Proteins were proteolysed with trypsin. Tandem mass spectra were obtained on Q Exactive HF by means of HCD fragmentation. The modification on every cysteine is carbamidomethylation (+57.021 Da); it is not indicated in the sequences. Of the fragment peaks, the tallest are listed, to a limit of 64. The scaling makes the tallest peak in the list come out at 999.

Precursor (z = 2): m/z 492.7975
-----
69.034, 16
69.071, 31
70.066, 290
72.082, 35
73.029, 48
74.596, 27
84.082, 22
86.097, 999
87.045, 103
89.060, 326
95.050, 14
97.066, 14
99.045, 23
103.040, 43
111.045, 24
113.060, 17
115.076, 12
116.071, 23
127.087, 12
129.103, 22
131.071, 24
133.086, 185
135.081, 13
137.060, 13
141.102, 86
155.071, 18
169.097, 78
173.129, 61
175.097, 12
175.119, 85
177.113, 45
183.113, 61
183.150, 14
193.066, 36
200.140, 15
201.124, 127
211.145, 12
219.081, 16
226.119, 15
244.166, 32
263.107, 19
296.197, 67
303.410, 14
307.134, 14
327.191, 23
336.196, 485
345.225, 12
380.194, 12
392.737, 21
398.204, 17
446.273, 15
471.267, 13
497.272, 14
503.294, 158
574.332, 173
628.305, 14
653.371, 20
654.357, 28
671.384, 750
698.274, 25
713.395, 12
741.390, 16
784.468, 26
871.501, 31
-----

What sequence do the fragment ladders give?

The precursor ion at m/z 492.7975 carries charge 2+, so its neutral mass is 983.580 Da.

y ladder, read from the C-terminal end, beginning with water plus a proton (19.018):
y1 175.119: +156.101 = R
y3 345.225: +170.106 = a gap that could be A + V, or G + L/I
y4 446.273: +101.048 = T
y5 503.294: +57.021 = G
y6 574.332: +71.038 = A
y7 671.384: +97.052 = P
y8 784.468: +113.084 = L/I
y9 871.501: +87.033 = S
Last y ion to whole peptide (MH+): 113.09 = L/I

Result: LSLPAGT{170.106}R, incomplete where a mass is shown. Each L may be isoleucine.

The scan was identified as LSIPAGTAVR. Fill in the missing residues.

The gap of 170.106 is AV, calculated 170.106.
Total: 983.576 Da calculated, 983.580 Da from the precursor.

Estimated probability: 0.99
Ions assigned:
m/z 175.12: y1
m/z 345.23: y3
m/z 446.27: y4
m/z 503.29: y5
m/z 574.33: y6
m/z 671.38: y7
m/z 336.20: y7^2
m/z 784.47: y8
m/z 392.74: y8^2
m/z 871.50: y9
m/z 201.12: b2
m/z 653.37: y7-18
m/z 654.36: y7-17
m/z 327.19: y7-18^2
m/z 183.11: b2-18
m/z 296.20: b3-18
m/z 173.13: a2
m/z 141.10: internal PA-28
m/z 169.10: internal PA
m/z 183.15: internal IP-28
m/z 211.15: internal IP
m/z 226.12: internal PAG
m/z 398.20: internal PAGTA
m/z 497.27: internal PAGTAV
m/z 70.07: immonium P
m/z 72.08: immonium V
m/z 86.10: immonium L/I